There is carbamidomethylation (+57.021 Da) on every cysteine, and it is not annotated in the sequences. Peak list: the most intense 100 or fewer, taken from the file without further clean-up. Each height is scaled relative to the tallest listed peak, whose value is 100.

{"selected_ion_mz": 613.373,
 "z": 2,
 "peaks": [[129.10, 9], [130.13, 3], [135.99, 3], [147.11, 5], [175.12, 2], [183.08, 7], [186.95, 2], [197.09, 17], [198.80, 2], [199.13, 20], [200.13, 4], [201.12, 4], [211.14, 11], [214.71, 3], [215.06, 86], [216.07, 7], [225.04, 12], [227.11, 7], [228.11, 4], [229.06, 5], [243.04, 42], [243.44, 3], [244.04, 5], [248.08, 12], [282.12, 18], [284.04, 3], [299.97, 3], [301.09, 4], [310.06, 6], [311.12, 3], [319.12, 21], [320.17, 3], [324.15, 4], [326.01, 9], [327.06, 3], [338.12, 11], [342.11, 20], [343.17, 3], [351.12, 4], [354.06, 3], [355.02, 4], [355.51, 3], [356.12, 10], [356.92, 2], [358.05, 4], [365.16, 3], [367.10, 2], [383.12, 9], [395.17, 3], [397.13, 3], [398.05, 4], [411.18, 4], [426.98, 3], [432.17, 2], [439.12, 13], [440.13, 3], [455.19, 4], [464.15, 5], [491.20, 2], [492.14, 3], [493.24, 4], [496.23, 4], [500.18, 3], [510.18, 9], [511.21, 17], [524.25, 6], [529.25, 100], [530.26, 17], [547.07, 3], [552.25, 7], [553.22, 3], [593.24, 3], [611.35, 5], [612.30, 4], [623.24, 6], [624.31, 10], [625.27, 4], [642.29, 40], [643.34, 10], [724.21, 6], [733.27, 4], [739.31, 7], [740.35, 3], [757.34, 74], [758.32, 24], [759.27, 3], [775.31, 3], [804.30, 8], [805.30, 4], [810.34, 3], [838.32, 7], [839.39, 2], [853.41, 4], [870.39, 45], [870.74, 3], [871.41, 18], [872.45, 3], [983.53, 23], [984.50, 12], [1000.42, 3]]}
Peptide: EIIIDLPLATK
Confidence: high, 99%
Modified residues: none; Elemental formula: C57H100N12O17; Theoretical neutral mass: 1224.7329 Da; Matched intensity: 60%; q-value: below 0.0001; From protein: Photosystem I reaction center subunit III (Tery_1634, Q115B4); Neutral mass: 1224.731 Da
Explained peaks:
129.10 → y1-H2O+
147.11 → y1+
215.06 → a2+
225.04 → b2-H2O+
243.04 → b2+
248.08 → y2+
301.09 → y3-H2O+
319.12 → y3+
338.12 → b3-H2O+
356.12 → b3+
356.92 → b3+ M+1
432.17 → y4+
511.21 → y5-H2O+
529.25 → y5+
530.26 → y5+ M+1
624.31 → y6-H2O+
642.29 → y6+
643.34 → y6+ M+1
739.31 → y7-H2O+
757.34 → y7+
758.32 → y7+ M+1
853.41 → y8-NH3+
870.39 → y8+
983.53 → y9+
984.50 → y9+ M+1

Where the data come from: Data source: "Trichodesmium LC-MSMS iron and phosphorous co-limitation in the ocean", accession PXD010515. The sample was taken from Trichodesmium erythraeum IMS101. Sample details: strain: IMS101. Enzymatic digestion was performed using trypsin. Spectra from Orbitrap Fusion. The fragment scans are low resolution (about ±0.5 m/z).